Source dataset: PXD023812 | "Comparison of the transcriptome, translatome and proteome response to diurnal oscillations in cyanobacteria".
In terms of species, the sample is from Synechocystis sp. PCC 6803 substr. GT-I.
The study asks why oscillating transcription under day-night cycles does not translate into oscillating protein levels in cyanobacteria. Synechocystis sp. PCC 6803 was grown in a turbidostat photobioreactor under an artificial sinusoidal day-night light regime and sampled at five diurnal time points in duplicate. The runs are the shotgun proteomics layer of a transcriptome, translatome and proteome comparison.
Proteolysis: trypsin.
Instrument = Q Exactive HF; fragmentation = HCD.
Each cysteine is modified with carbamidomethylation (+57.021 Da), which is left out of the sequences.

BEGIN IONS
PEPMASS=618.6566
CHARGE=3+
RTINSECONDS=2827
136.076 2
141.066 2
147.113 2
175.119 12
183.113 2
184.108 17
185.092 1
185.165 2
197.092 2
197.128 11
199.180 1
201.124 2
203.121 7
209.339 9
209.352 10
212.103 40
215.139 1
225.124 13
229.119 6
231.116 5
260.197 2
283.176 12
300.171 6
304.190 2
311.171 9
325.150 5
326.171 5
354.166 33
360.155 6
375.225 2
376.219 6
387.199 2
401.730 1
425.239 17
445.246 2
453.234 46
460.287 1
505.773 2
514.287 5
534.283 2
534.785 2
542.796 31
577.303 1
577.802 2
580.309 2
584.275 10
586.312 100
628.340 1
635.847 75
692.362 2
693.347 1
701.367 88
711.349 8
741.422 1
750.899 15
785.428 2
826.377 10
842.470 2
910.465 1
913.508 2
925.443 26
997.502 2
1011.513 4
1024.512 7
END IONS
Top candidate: [-17.0265]-QLEVMVSGPGAGRETAIR - 99%
Modified residues: cyclisation to pyroglutamate on the N-terminus
Monoisotopic mass: 1852.9465 Da
Precursor error: +0.8 ppm
Matched intensity: 76%
Source protein: Small ribosomal subunit protein uS11 (rpsK, P73298)
Protein positions: 82-99
Organism: Synechocystis sp.
Observed mass: 1852.948 Da
Annotation: 586.31 y12(2+); 701.37 y14(2+); 635.85 y13(2+); 453.23 b4; 212.10 int GPG; 354.17 b3; 542.80 y11(2+); 425.24 a4; 750.90 y15(2+); 225.12 b2; 175.12 y1; 197.13 a2; 584.28 b5; 203.12 int VM-28; 229.12 int EV; 326.17 a3; 514.29 y10(2+); 231.12 int VM; 201.12 int EV-28; 387.20 int RET; 505.77 y10-17(2+); 692.36 y14-18(2+); 577.80 y12-17(2+); 785.43 y7-17; 534.79 y11-17(2+)+i; 534.28 y11-17(2+); 460.29 y4; 401.73 y7(2+); 577.30 y12-18(2+)